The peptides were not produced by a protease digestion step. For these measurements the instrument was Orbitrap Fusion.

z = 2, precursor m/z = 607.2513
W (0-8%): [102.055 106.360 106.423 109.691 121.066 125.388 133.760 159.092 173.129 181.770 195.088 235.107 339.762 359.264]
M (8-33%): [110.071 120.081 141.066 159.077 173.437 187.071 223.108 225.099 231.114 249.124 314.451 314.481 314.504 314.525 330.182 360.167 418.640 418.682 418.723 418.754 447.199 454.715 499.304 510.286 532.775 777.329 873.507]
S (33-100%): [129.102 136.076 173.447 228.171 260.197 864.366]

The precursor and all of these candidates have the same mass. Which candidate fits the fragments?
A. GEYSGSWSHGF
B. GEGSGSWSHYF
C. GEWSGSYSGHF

A, namely GEYSGSWSHGF.

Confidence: almost certain, 99%
Fragment matches:
- E immonium, 102.055
- H immonium, 110.071
- F immonium, 120.081
- Y immonium, 136.076
- a2, 159.077
- W immonium, 159.092
- b2, 187.071
- y2, 223.108
- y3, 360.167
- y4, 447.199
- y7, 777.329
- y8, 864.366